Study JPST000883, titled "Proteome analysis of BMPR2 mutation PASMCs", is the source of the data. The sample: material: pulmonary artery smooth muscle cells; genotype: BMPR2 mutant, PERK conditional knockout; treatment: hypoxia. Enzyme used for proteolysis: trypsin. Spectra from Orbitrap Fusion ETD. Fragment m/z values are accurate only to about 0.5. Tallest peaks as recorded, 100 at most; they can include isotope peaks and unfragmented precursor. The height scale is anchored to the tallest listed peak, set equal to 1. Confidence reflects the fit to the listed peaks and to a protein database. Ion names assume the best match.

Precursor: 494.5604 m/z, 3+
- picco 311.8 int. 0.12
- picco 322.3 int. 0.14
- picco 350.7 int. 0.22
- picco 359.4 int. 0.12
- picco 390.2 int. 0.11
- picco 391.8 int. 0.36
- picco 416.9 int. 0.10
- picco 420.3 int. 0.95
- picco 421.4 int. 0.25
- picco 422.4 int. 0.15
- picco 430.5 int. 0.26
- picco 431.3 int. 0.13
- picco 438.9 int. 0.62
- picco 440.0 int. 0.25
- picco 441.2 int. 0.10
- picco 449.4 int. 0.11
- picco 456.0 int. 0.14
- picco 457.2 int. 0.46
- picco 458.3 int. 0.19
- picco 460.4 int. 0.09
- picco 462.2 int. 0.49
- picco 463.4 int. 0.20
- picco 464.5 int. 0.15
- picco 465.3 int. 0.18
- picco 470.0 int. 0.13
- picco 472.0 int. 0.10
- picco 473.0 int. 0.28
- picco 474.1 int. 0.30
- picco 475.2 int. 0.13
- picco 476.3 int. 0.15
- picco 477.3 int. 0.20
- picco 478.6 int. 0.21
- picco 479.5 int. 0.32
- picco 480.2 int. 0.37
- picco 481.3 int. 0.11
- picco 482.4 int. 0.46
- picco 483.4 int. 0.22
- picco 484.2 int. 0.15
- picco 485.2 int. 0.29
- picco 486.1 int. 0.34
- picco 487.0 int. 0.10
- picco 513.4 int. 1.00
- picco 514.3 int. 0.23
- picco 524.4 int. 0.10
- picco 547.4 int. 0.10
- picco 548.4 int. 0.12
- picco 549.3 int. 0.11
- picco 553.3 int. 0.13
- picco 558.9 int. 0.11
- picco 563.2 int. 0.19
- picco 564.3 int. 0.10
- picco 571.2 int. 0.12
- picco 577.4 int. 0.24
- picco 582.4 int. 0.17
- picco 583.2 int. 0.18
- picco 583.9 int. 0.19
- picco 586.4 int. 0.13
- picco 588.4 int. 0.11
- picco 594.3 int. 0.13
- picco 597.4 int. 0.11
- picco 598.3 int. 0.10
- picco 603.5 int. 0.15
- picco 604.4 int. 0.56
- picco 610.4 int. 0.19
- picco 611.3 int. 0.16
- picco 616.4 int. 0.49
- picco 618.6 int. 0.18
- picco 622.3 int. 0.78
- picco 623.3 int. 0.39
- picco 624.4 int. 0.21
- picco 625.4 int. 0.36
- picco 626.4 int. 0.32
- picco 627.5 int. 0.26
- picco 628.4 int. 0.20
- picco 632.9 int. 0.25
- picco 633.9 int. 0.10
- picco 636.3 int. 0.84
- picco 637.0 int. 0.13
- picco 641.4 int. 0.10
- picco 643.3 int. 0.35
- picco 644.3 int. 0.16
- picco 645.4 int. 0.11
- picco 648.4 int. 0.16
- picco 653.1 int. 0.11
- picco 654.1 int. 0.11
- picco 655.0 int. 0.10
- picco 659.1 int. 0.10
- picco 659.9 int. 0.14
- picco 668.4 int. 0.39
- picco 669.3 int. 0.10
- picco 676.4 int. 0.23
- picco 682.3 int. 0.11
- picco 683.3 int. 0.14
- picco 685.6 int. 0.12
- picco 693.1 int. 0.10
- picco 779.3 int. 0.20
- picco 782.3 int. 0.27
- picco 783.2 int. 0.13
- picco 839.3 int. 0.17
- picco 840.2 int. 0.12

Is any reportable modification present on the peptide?
Yes (carbamidomethylation on C8 and carbamidomethylation on C9).

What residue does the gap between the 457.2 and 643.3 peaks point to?
The gap is 186.1, which matches tryptophan (W), residue mass 186.1.

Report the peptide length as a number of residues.
It has 13 residues.

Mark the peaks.
462.2 is y4+, 622.3 is y5+ +C(+57.02), 782.3 is y6+ +C(+57.02), 391.8 is y6++, 839.3 is y7+ +G, 420.3 is y7++, 513.4 is y8++ +W, 577.4 is y10++ +GA, 457.2 is b5+, 643.3 is b6+ +W, 322.3 is b6++, 350.7 is b7++ +G, 632.9 is b11++, 668.4 is b12++ +A, 458.3 is b5+ isotope, 463.4 is y4+ isotope, 623.3 is y5+ isotope, 644.3 is b6+ isotope, 783.2 is y6+ isotope

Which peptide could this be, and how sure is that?
- LNTGAWGC(+57.02)C(+57.02)PFAK: 0.99

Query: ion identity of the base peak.
m/z: 513.4 | Ion: y8++ | Description: the last 8 residues (WGCCPFAK), charge 2+